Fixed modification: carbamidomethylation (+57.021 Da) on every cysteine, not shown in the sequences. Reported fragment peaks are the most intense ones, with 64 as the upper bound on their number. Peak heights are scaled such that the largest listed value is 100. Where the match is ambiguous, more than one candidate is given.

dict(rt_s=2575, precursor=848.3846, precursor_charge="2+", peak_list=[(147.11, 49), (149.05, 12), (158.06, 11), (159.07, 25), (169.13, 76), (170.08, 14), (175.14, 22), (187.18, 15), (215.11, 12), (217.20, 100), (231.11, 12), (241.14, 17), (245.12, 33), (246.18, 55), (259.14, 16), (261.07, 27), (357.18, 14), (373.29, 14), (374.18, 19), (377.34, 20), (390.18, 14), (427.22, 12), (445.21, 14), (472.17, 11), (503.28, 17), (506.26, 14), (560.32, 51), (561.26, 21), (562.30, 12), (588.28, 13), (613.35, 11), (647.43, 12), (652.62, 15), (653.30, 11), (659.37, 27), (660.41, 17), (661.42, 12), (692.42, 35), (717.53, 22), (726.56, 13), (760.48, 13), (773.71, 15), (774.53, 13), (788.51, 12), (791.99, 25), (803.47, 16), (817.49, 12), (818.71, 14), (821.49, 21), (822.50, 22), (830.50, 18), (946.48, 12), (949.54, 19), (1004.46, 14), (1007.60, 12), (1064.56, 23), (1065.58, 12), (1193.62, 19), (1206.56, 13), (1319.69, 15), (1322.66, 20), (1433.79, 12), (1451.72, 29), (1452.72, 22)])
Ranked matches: {"IMEEEDKEWEMVK": "secure, 99%"}
Modifications: none
Formula: C73H114N16O26S2
Calculated monoisotopic mass: 1694.7532 Da
Share of listed intensity explained: 47%
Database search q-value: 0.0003
Species: Trypanosoma brucei
Fragment matches: y1 (147.11); imm. W (159.07); a2 (217.20); b2 (245.12); y2 (246.18); b3 (374.18); y3 (377.34); b4 (503.28); y4 (506.26); y5 (692.42); y11^2+ (726.56); y12^2+ (791.99); y6-H2O (803.47); y6 (821.49); y7 (949.54); b8 (1004.46); y8 (1064.56); y8 isotope (1065.58); y9 (1193.62); b10 (1319.69); y10 (1322.66); y11 (1451.72); y11 isotope (1452.72)

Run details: The sample was taken from Trypanosoma brucei. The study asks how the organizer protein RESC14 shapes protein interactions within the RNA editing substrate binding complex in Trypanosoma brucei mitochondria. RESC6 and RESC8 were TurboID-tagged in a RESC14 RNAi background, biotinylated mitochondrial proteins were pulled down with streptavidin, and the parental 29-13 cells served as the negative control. Sample conditions: strain: procyclic form 29-13; material: mitochondrial extract; extract: streptavidin pulldown of biotinylated proteins; genotype: RESC8-TurboID, RESC14 RNAi. The enzyme used for digestion was trypsin. Spectra from Orbitrap Fusion Lumos, fragmentation method HCD. The fragment scans are low resolution (about ±0.5 m/z).